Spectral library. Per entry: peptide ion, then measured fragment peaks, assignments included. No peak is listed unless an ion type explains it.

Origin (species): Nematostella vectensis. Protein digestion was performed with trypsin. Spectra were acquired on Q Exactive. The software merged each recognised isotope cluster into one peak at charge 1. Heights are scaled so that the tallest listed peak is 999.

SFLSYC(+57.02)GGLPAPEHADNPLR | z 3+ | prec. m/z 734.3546
171.1128, 118 internal-GL | 175.1197, 52 y1 | 201.1226, 39 internal-LS | 207.1127, 374 a2
235.1077, 268 b2 | 261.1571, 34 internal-FL | 275.0803, 139 internal-C(+57.02)GG | 330.1808, 15 b3-H2O
348.1919, 78 b3 | 388.1646, 35 internal-C(+57.02)GGL | 411.7137, 35 y7^2+ | 417.2108, 47 b4-H2O
435.2235, 40 b4 | 499.2983, 113 y4 | 665.3501, 34 y12^2+ | 685.3634, 61 y6
822.4203, 91 y7 | 983.9796, 14 y18^2+ | 984.4738, 28 y18^2+ 13C | 1048.5155, 634 y9
1119.5532, 79 y10 | 1216.6060, 999 y11 | 1443.7310, 239 y14 | 1603.7549, 191 y15
1766.8202, 96 y16 | 1853.8583, 165 y17
Reliability: very high

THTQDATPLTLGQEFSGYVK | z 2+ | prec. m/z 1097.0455
239.1137, 157 b2 | 315.1296, 14 internal-QDA | 322.1507, 18 b3-H2O | 340.1612, 47 b3
466.2632, 19 y4 | 468.2191, 18 b4 | 553.3000, 29 y5 | 565.2330, 20 b5-H2O
583.2461, 45 b5 | 626.2922, 14 a6 | 636.2757, 24 b6-H2O | 654.2832, 47 b6
700.3670, 27 y6 | 727.3375, 14 a7 | 737.3187, 103 b7-H2O | 755.3311, 97 b7
770.4031, 999 y14^2+ | 829.4069, 20 y7 | 1014.4895, 80 y9 | 1127.5759, 39 y10
1161.5841, 22 b11-H2O | 1179.5927, 20 b11 | 1228.6234, 39 y11 | 1438.7566, 282 y13
1539.7994, 61 y14 | 1610.8495, 49 y15 | 1725.8668, 47 y16 | 1954.9761, 57 y18
2193.0774, 372 p
Reliability: very high

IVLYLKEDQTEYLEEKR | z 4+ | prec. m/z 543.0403
175.1194, 207 y1 | 185.1650, 999 a2 | 213.1597, 434 b2 | 242.1860, 65 internal-LK
249.1599, 508 internal-LY-CO | 277.1543, 312 internal-LY | 303.2138, 282 y2 | 376.2253, 41 internal-VLY
432.2572, 149 y3 | 474.7420, 48 y7-H2O^2+ | 486.2527, 74 internal-LKED | 534.2790, 47 y8^2+
560.9490, 90 y13^3+ | 561.2987, 565 y4 | 589.7844, 60 y9-NH3^2+ | 655.8165, 45 y10^2+
674.3822, 584 y5 | 711.3239, 59 y11-H2O^2+ | 748.3847, 124 b12^2+ | 775.3768, 95 y12-H2O^2+
831.9198, 44 y13-H2O^2+ | 837.4458, 644 y6 | 966.4844, 265 y7 | 1067.5334, 137 y8
1178.5634, 42 y9-NH3 | 1186.6357, 63 b10-NH3 | 1195.6093, 43 y9 | 1439.6617, 260 y11
1567.7574, 838 y12 | 1680.8387, 679 y13 | 1826.8928, 88 y14-NH3 | 1843.9076, 672 y14
1956.9901, 500 y15
Reliability: very high

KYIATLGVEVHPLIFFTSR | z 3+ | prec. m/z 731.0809
175.1192, 35 y1 | 183.1491, 42 internal-PL-CO | 185.1286, 33 internal-IA | 211.1438, 37 internal-PL
237.1344, 47 internal-VH | 249.1597, 88 internal-YI-CO | 274.1555, 35 b2-H2O | 275.1394, 31 b2-NH3
277.1559, 46 internal-YI | 292.1636, 58 b2 | 387.2379, 54 b3-H2O | 405.2514, 67 b3
476.2876, 46 b4 | 657.3356, 130 y5 | 770.4199, 128 y6 | 883.5031, 61 y7
975.5481, 78 b9 | 980.5552, 999 y8 | 1074.6178, 122 b10 | 1099.6088, 73 y9-H2O
1117.6183, 340 y9 | 1211.6799, 106 b11 | 1216.6864, 113 y10 | 1345.7223, 122 y11
1444.7876, 43 y12 | 1501.8149, 253 y13 | 1614.8956, 162 y14 | 1715.9476, 170 y15
1786.9828, 189 y16 | 1900.0663, 239 y17 | 2063.1321, 129 y18
Reliability: very high

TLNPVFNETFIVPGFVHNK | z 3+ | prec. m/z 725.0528
187.1441, 339 a2 | 197.1281, 38 b2-H2O | 215.1389, 131 b2 | 261.1563, 50 y2
311.1703, 46 b3-H2O | 329.1817, 40 b3 | 398.2130, 120 y3 | 458.2398, 45 internal-NPVF
538.2776, 106 internal-PGFVH | 587.2805, 48 internal-PVFNE | 701.3765, 40 y6 | 781.4027, 46 y7-NH3
798.4247, 999 y7 | 897.4947, 159 y8 | 1010.5836, 75 y9 | 1145.5571, 42 b10-H2O
1157.6434, 61 y10 | 1844.9698, 61 y16
Reliability: very high